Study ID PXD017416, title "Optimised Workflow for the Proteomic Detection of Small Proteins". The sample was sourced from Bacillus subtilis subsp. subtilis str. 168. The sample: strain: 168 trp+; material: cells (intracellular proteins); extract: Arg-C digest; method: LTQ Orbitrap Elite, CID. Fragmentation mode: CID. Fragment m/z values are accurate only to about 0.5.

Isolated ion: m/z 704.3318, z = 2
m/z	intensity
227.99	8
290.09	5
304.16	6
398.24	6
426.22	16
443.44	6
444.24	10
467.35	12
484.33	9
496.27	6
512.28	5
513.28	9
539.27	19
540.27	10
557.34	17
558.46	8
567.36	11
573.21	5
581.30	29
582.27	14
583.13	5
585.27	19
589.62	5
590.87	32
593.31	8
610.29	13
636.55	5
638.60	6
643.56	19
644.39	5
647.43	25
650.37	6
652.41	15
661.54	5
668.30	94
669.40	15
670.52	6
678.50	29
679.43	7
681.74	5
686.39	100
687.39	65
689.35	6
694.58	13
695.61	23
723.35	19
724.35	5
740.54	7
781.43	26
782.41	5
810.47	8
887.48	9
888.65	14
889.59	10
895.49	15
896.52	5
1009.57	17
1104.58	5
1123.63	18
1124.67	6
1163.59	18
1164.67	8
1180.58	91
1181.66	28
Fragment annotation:
m/z 304.16: y2
m/z 467.35: y3
m/z 496.27: b5-17
m/z 513.28: b5
m/z 581.30: y4
m/z 582.27: y4 M+1
m/z 590.87: y10^2
m/z 610.29: b6-17
m/z 647.43: y11^2
m/z 650.37: y5-18
m/z 668.30: y5
m/z 669.40: y5 M+1
m/z 695.61: prec-18^2
m/z 723.35: b7-17
m/z 724.35: b7-17 M+1
m/z 740.54: b7
m/z 781.43: y6
m/z 782.41: y6 M+1
m/z 810.47: b8-17
m/z 895.49: y7
m/z 896.52: y7 M+1
m/z 1009.57: y8
m/z 1104.58: b10
m/z 1123.63: y9
m/z 1124.67: y9 M+1
m/z 1163.59: y10-17
m/z 1164.67: y10-17 M+1
m/z 1180.58: y10
m/z 1181.66: y10 M+1
Putative IDs:
- NIGNNNLSNYER (prob. 0.99)
Chemical formula: C57H90N20O22
Precursor error: -3.4 ppm
Taxon: Bacillus subtilis
Observed mass: 1406.649 Da
Peptide ends: one end was not made by the enzyme
Stretches of unproven order: E11-R12